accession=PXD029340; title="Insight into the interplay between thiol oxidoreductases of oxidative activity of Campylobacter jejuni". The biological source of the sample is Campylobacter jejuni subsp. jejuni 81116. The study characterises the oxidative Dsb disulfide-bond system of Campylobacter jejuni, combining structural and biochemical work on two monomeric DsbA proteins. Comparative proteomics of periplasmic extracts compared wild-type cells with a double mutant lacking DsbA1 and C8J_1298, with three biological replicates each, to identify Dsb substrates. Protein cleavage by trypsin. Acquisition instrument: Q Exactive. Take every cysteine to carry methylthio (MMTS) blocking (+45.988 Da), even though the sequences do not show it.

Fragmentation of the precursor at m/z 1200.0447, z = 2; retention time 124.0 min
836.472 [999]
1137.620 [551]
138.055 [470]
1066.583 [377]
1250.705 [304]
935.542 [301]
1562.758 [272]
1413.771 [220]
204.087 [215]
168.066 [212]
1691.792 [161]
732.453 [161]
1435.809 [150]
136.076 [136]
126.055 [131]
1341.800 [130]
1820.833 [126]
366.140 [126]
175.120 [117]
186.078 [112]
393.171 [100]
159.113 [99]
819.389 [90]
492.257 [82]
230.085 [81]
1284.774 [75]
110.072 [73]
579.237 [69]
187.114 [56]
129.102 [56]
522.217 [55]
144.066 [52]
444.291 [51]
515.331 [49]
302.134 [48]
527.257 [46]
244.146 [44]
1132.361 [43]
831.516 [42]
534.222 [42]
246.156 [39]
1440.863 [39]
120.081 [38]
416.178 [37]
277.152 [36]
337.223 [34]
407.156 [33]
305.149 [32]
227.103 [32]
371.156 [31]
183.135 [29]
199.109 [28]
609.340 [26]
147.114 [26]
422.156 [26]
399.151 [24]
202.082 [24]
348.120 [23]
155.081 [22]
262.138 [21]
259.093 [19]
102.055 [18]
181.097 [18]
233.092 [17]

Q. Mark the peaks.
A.
ion	m/z
imm. E	102.055
imm. H	110.072
imm. Y	136.076
a2	159.113
y1	175.120
y2	246.156
int. YL	277.152
b3	302.134
b4-H2O	399.151
int. DYQ	407.156
y4	444.291
int. PSHAV	492.257
y5	515.331
y8	836.472
y9	935.542
y10	1066.583
b9-NH3	1132.361
y11	1137.620
y12	1250.705
y13	1413.771
y14	1562.758
y15	1691.792

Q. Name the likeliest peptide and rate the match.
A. SVDDYQECYLAMVPSHAVVAR [99%]

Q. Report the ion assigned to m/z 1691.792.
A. The ion at m/z 1691.792 is y15, corresponding to the last 15 residues (ECYLAMVPSHAVVAR), charge 1+.